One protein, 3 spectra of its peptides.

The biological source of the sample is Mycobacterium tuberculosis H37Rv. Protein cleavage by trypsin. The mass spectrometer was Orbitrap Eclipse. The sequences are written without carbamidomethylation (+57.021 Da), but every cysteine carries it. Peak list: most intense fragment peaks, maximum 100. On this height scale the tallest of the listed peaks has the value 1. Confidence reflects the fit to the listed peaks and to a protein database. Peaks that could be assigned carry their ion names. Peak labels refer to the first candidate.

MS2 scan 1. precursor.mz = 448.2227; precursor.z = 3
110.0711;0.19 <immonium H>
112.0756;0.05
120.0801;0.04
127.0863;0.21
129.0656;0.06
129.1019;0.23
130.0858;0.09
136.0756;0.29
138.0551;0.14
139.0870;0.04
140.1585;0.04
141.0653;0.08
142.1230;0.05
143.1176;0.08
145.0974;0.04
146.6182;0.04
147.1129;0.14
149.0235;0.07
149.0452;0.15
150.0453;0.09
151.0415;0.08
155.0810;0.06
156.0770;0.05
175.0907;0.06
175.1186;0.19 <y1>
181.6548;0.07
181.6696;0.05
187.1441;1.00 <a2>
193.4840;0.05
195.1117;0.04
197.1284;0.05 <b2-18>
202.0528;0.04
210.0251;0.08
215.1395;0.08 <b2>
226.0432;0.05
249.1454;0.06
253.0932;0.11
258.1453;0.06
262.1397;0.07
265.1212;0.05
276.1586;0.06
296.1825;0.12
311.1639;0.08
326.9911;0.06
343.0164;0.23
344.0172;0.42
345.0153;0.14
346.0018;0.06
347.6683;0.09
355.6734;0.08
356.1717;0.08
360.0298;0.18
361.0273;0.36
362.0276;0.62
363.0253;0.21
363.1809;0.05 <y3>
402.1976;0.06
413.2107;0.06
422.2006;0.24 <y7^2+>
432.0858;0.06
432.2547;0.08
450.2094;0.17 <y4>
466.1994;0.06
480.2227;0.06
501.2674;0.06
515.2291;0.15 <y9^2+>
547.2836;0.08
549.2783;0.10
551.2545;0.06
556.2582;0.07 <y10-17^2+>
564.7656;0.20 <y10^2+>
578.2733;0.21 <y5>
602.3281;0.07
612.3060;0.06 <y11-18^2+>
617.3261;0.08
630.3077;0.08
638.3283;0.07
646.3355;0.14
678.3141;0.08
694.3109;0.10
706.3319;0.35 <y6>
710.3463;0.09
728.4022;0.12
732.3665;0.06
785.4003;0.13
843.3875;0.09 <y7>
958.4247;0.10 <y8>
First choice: TIVADHQQSGMR, 99%

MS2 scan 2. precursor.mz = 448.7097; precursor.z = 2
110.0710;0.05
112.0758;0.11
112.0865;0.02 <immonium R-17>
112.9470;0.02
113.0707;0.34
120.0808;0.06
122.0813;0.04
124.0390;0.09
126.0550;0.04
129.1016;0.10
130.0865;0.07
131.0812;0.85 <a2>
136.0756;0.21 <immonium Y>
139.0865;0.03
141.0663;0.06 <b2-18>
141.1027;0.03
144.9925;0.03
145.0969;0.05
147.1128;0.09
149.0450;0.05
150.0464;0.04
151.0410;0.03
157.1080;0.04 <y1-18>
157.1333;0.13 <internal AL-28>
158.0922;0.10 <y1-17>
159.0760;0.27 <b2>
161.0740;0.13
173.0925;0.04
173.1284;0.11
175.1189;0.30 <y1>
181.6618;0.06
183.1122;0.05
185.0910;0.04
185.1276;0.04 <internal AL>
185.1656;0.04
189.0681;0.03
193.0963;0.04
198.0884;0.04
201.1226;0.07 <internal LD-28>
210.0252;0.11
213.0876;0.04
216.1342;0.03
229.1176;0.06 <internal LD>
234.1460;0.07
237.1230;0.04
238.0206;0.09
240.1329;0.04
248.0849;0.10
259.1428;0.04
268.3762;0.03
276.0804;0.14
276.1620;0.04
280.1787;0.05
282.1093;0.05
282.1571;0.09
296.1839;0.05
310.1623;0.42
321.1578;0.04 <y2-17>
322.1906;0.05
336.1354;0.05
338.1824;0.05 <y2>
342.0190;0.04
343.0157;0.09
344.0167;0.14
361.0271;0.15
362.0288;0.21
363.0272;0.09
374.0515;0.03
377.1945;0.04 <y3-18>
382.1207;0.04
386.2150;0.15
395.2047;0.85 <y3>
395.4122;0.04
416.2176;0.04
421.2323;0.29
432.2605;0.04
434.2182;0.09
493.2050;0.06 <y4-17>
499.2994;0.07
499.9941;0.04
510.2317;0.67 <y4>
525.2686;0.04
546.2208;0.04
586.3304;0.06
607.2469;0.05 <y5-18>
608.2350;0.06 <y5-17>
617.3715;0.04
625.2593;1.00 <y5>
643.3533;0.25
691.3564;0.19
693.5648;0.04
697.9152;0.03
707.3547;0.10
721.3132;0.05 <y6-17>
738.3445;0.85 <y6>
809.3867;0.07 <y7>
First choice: SALDDGYR, 99%

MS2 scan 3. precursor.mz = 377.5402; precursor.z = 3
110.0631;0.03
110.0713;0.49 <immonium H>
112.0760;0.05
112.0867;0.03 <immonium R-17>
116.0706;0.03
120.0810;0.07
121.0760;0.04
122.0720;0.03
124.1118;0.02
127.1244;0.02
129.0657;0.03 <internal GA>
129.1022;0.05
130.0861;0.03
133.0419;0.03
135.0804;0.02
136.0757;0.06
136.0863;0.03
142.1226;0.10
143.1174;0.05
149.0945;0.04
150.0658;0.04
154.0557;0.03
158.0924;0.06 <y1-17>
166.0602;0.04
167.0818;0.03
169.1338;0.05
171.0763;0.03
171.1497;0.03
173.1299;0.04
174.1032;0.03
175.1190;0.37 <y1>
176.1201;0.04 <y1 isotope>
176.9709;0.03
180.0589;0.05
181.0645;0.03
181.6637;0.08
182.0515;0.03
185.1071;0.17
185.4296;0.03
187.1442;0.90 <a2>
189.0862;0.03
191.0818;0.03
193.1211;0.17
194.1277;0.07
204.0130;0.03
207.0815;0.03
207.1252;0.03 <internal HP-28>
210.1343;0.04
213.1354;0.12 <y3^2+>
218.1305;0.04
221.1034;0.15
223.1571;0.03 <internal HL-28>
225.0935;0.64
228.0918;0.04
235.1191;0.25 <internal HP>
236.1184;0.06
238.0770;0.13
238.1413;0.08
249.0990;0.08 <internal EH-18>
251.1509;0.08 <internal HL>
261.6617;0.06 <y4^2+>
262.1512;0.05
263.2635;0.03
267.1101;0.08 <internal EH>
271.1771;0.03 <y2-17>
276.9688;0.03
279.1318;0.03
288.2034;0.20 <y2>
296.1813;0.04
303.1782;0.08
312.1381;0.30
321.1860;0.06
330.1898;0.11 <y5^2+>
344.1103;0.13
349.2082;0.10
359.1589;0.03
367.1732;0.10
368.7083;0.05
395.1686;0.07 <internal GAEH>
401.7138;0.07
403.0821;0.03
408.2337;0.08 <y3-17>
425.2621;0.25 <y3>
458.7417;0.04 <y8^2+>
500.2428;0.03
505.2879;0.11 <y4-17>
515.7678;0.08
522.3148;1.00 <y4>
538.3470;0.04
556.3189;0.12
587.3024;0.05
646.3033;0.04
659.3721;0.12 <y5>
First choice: TIGAEHPHLR, 99%

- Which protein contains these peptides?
  Phthioceranic/hydroxyphthioceranic acid synthase (pks2, P9WQE9).